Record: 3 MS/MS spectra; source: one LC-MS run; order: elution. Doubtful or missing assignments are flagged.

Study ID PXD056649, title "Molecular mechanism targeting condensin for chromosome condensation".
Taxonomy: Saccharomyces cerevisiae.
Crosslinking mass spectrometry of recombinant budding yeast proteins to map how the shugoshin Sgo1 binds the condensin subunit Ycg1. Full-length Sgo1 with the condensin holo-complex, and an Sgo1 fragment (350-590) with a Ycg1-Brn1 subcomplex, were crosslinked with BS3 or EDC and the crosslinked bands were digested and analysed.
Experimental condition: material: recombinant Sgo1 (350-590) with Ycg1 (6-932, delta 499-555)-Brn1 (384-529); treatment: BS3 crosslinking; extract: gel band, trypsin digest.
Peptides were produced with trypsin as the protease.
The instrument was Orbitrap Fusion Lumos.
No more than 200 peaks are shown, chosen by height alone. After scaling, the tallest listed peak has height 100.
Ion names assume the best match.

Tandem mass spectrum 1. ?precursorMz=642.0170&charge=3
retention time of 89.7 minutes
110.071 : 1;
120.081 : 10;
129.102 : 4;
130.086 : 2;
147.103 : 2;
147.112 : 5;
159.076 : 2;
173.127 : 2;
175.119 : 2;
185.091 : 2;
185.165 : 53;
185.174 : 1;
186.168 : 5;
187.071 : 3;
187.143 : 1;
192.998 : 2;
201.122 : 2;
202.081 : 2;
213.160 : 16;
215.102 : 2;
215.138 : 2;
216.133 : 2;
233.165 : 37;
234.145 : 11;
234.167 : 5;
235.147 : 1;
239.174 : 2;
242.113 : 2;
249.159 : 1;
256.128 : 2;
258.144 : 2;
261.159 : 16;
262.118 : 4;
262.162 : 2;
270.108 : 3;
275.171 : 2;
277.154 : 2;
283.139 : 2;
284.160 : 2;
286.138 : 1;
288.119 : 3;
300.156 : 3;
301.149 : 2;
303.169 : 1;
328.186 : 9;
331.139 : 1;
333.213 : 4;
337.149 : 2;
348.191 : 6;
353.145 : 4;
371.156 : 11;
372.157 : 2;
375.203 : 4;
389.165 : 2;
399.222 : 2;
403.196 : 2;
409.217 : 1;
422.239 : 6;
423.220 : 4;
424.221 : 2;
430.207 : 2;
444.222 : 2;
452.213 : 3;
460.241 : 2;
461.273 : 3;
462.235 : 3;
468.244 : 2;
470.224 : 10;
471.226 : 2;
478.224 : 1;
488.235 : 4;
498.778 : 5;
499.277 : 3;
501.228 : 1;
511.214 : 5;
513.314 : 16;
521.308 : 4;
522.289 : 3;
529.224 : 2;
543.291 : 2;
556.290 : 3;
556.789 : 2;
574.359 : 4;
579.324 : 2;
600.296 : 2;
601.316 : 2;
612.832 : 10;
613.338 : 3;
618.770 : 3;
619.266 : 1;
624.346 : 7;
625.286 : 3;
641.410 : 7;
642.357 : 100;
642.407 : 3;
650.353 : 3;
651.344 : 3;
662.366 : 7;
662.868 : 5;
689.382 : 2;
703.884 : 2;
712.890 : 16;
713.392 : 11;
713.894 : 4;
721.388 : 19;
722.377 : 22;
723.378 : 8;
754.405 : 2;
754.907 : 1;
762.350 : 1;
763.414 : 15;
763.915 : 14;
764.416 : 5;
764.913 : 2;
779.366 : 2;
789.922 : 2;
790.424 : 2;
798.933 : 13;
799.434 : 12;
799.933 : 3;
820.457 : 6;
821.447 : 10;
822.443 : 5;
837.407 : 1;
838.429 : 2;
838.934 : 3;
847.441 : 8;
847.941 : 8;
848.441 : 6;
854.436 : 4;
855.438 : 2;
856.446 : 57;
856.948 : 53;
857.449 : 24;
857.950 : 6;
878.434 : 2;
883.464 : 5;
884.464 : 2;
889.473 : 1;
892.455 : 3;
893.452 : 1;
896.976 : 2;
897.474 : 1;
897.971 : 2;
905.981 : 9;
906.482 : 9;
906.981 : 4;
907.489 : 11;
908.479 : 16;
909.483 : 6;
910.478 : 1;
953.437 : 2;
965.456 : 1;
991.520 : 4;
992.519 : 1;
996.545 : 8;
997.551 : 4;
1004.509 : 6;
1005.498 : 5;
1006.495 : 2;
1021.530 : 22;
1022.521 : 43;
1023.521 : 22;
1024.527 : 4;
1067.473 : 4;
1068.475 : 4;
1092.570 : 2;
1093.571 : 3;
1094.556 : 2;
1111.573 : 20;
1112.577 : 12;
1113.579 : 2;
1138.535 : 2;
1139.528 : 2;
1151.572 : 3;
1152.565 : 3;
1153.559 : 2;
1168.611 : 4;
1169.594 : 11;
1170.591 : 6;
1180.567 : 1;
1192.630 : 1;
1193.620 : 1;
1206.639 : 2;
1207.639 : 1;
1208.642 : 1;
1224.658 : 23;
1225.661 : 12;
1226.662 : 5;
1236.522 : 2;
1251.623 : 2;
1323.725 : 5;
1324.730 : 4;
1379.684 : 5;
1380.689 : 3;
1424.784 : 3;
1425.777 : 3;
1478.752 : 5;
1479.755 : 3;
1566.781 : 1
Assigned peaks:
y1 147.112
y2 234.145
y3 333.213
y4 461.273
y5 574.359
y6 689.382
y7 883.464
y8 996.545
y8(2+) 498.778
y9 1111.573
y9(2+) 556.290
y10 1224.658
y10(2+) 612.832
y11 1323.725
y11(2+) 662.366
y12 1424.784
y12(2+) 712.890
y13(2+) 763.414
y14(2+) 798.933
y15(2+) 856.446
y16(2+) 905.981
b2 213.160
b3 328.186
b4 399.222
b6 601.316
b16(2+) 889.473
y1-18 129.102
y1-17 130.086
y2-18 216.133
y9-18 1093.571
y9-17 1094.556
y10-18 1206.639
y12-18(2+) 703.884
y13-18(2+) 754.405
y14-18(2+) 789.922
y15-18(2+) 847.441
y16-18(2+) 896.976
a2 185.165
DA-28 internal 159.076
TV-28 internal 173.127
DA internal 187.071
TV internal 201.122
VD internal 215.102
DAT-18 internal 270.108
VDA internal 286.138
DAT internal 288.119
DATT internal 389.165
imm. H 110.071
a2 M+1 186.168
y2 M+1 235.147
y8(2+) M+1 499.277
y9(2+) M+1 556.789
y10(2+) M+1 613.338
y11(2+) M+1 662.868
y12(2+) M+1 713.392
y12(2+) M+2 713.894
y13-18(2+) M+1 754.907
y13(2+) M+1 763.915
y13(2+) M+2 764.416
y13(2+) M+3 764.913
y14-18(2+) M+1 790.424
y14(2+) M+1 799.434
y14(2+) M+2 799.933
y15-18(2+) M+1 847.941
y15-18(2+) M+2 848.441
y15(2+) M+1 856.948
y15(2+) M+2 857.449
y15(2+) M+3 857.950
y7 M+1 884.464
y16-18(2+) M+1 897.474
y16-18(2+) M+2 897.971
y16(2+) M+1 906.482
y16(2+) M+2 906.981
y8 M+1 997.551
y9 M+1 1112.577
y9 M+2 1113.579
y10-18 M+1 1207.639
y10-18 M+2 1208.642
y10 M+1 1225.661
y10 M+2 1226.662
y11 M+1 1324.730
y12 M+1 1425.777
Leading candidate: LVDATTVIDIH(cam)DLQVSK
Posterior probability: 0.55
Other contenders: LVDATTVIDIHD(cam)LQVSK (confidence 0.20)

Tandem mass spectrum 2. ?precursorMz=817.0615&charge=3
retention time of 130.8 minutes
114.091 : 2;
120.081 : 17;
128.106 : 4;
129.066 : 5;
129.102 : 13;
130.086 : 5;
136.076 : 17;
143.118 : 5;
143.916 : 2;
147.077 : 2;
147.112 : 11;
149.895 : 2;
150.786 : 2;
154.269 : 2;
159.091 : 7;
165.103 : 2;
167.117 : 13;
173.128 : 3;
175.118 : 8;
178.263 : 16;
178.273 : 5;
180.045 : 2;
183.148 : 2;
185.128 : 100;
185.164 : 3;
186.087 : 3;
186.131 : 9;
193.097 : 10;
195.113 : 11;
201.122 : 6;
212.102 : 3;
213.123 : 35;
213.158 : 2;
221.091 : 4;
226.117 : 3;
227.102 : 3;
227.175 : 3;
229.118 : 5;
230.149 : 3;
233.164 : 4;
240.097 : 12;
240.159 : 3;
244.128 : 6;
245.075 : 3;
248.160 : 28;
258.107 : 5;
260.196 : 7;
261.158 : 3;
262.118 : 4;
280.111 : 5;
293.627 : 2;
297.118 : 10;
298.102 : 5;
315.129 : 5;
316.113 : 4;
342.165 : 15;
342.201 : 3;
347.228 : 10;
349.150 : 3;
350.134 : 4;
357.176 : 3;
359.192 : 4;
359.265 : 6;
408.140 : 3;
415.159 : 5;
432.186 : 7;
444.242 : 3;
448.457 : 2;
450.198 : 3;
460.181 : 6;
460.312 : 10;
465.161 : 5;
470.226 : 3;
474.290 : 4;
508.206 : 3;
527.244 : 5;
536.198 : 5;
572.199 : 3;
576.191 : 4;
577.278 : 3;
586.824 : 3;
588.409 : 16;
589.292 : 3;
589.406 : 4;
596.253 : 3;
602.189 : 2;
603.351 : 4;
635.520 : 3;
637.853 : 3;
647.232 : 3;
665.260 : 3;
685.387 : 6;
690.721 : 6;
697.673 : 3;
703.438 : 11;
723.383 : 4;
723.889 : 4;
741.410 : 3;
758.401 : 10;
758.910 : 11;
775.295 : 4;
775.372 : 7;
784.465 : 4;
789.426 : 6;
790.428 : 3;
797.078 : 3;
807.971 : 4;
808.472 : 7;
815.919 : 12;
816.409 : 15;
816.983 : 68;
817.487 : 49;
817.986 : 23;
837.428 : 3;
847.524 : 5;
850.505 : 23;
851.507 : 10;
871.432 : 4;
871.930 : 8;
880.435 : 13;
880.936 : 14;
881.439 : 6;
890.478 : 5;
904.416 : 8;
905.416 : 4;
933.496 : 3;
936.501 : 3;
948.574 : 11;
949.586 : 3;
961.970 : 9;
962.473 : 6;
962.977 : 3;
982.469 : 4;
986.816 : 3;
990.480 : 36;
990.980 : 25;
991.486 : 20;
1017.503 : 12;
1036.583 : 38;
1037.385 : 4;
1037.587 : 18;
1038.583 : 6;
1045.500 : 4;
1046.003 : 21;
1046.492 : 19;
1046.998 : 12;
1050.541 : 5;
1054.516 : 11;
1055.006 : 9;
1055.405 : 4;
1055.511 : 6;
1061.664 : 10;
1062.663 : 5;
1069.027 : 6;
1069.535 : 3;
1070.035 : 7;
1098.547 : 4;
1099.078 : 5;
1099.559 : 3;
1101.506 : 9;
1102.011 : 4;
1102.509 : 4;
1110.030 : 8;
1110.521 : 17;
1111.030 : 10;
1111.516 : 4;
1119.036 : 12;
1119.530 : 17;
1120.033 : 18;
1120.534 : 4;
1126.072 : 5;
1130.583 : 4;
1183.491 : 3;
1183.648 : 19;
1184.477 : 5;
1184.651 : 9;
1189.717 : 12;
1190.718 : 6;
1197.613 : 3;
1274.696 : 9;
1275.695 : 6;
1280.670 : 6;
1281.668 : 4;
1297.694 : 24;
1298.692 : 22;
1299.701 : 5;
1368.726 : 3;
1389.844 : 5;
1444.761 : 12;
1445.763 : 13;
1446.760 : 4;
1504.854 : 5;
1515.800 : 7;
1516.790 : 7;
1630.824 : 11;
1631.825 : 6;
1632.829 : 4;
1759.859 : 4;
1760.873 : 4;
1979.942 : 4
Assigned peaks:
y1 147.112
y2 248.160
y3 347.228
y4 460.312
y5 588.409
y6 703.438
y7 850.505
y8 1036.583
y9 1183.648
y10 1297.694
y11 1444.761
y12 1515.800
y12(2+) 758.401
y13 1630.824
y14 1759.859
y14(2+) 880.435
y15(2+) 961.970
y16 1979.942
y16(2+) 990.480
y17(2+) 1054.516
y18(2+) 1119.036
b2 213.123
b3 342.165
b4 470.226
b5 527.244
b18(2+) 1101.506
y1-18 129.102
y1-17 130.086
y2-18 230.149
y10-17 1280.670
y14-18(2+) 871.432
y14-17(2+) 871.930
y17-18(2+) 1045.500
y17-17(2+) 1046.003
y18-18(2+) 1110.030
y18-17(2+) 1110.521
b2-18 195.113
a2 185.128
VT-28 internal 173.128
LV-28 internal 185.164
QG internal 186.087
GY-28 internal 193.097
VT internal 201.122
LV internal 213.158
GY internal 221.091
VE internal 229.118
EQ-18 internal 240.097
DK internal 244.128
ED internal 245.075
EQ internal 258.107
FN internal 262.118
EQG-18 internal 297.118
EDA-18 internal 298.102
EQG internal 315.129
EDA internal 316.113
QGY internal 349.150
GYE internal 350.134
VEQ internal 357.176
YED internal 408.140
GYED internal 465.161
WFDK internal 577.278
FWFD internal 596.253
imm. F 120.081
imm. Y 136.076
imm. W 159.091
a2 M+1 186.131
y12(2+) M+1 758.910
y7 M+1 851.507
y14(2+) M+1 880.936
y14(2+) M+2 881.439
y15(2+) M+1 962.473
y15(2+) M+2 962.977
y16(2+) M+1 990.980
y16(2+) M+2 991.486
y8 M+1 1037.587
y8 M+2 1038.583
b18(2+) M+1 1102.011
b18(2+) M+2 1102.509
y18-17(2+) M+1 1111.030
y18(2+) M+1 1119.530
y18(2+) M+2 1120.033
y18(2+) M+3 1120.534
y9 M+1 1184.651
y10-17 M+1 1281.668
y10 M+1 1298.692
y10 M+2 1299.701
y11 M+1 1445.763
y11 M+2 1446.760
y13 M+1 1631.825
y13 M+2 1632.829
y14 M+1 1760.873
Leading candidate: (ac)-AVEQGYEDAFNFWFDKLVTK
Posterior probability: 0.80
Other contenders: none in contention

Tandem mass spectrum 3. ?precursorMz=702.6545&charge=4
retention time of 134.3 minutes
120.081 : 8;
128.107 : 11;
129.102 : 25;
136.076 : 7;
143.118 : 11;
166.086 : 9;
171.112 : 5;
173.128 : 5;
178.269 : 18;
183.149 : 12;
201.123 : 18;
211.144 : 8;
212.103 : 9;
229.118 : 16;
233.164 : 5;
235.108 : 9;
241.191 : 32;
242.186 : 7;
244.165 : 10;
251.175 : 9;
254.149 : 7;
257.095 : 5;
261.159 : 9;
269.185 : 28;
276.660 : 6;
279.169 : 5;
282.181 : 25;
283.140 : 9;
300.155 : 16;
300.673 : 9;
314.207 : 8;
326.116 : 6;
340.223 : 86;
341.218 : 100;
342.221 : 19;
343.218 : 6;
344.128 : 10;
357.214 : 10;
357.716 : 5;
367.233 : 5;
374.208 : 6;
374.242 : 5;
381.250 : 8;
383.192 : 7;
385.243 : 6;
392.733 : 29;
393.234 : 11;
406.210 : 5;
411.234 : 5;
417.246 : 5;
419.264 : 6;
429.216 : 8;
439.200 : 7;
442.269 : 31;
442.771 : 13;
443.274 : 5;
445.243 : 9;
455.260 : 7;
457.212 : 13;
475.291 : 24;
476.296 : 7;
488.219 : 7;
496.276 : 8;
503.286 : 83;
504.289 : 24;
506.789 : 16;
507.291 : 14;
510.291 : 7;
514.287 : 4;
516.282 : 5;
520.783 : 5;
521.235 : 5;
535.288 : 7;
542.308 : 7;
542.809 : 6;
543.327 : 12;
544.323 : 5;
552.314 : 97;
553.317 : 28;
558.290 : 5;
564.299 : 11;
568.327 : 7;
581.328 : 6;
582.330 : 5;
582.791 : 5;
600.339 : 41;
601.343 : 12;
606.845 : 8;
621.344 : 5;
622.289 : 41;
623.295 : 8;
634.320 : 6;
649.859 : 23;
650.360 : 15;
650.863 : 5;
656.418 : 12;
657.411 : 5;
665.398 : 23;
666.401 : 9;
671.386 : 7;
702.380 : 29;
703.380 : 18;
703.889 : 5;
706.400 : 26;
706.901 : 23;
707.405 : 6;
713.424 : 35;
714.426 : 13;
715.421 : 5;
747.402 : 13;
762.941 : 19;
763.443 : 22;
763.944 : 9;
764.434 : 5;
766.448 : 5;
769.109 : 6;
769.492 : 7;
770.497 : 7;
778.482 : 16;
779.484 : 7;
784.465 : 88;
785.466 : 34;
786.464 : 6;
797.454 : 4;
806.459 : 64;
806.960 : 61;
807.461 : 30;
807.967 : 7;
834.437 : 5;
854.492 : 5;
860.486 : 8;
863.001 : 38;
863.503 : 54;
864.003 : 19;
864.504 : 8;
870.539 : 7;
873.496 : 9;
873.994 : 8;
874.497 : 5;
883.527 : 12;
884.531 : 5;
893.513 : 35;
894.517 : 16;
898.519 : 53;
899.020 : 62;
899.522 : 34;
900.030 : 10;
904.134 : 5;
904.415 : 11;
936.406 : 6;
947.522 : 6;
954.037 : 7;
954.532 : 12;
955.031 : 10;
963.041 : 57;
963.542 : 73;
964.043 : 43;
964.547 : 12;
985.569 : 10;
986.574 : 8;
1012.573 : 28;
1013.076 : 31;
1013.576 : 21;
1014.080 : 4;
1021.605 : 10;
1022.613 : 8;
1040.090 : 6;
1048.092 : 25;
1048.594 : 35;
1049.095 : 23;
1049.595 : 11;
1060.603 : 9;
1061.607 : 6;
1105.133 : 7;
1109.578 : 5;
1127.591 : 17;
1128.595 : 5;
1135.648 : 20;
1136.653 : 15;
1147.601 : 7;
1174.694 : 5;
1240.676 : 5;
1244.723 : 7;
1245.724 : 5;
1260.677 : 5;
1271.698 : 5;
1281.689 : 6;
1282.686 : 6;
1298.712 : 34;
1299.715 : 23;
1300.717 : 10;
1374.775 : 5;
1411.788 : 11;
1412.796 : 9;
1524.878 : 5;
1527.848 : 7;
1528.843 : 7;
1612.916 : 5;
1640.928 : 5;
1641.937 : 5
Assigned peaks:
y2 244.165
y3 341.218
y3(2+) 171.112
y4 455.260
y5 552.314
y5(2+) 276.660
y6 665.398
y7 778.482
y8 893.513
y9 1021.605
y10 1135.648
y10(2+) 568.327
y11 1298.712
y11(2+) 649.859
y12 1411.788
y12(2+) 706.400
y13 1524.878
y13(2+) 762.941
y14(2+) 806.459
y15(2+) 863.001
y16(2+) 898.519
y17(2+) 963.041
y19(2+) 1048.092
y21(3+) 769.109
b2 269.185
b3 340.223
b4 503.286
b5 600.339
b6 713.424
b7 784.465
b8 883.527
b9 1012.573
y1-18 129.102
y5-17 535.288
y11-17 1281.689
y14-18(2+) 797.454
y15-17(2+) 854.492
y17-18(2+) 954.037
y17-17(2+) 954.532
b2-18 251.175
b7-18 766.448
a1 128.107
a2 241.191
a4 475.291
LS-28 internal 173.128
PI-28 internal 183.149
LS internal 201.123
PI internal 211.144
PN internal 212.103
VE internal 229.118
AY internal 235.108
PIA internal 282.181
AVE internal 300.155
LSL internal 314.207
KDL internal 357.214
YPI internal 374.208
PIAV internal 381.250
ALSL internal 385.243
YNK internal 406.210
IAYP internal 445.243
PIAVE internal 510.291
YNKD internal 521.235
PIAVEA internal 581.328
imm. Y 136.076
y3 M+1 342.221
a4 M+1 476.296
b4 M+1 504.289
y5 M+1 553.317
b5 M+1 601.343
y11(2+) M+1 650.360
y11(2+) M+2 650.863
y6 M+1 666.401
y12(2+) M+1 706.901
y12(2+) M+2 707.405
b6 M+1 714.426
y13(2+) M+1 763.443
y13(2+) M+2 763.944
y7 M+1 779.484
b7 M+1 785.466
b7 M+2 786.464
y14(2+) M+1 806.960
y14(2+) M+2 807.461
y14(2+) M+3 807.967
y15(2+) M+1 863.503
y15(2+) M+2 864.003
y15(2+) M+3 864.504
b8 M+1 884.531
y8 M+1 894.517
y16(2+) M+1 899.020
y16(2+) M+2 899.522
y16(2+) M+3 900.030
y17-17(2+) M+1 955.031
y17(2+) M+1 963.542
y17(2+) M+2 964.043
y17(2+) M+3 964.547
b9 M+1 1013.576
y9 M+1 1022.613
y19(2+) M+1 1048.594
y19(2+) M+2 1049.095
y19(2+) M+3 1049.595
y10 M+1 1136.653
y11-17 M+1 1282.686
y11 M+1 1299.715
y11 M+2 1300.717
y12 M+1 1412.796
Leading candidate: (ac)-LIAYPIAVEALSLIYNKDLLPNPPK
Posterior probability: 0.50
Other contenders: none in contention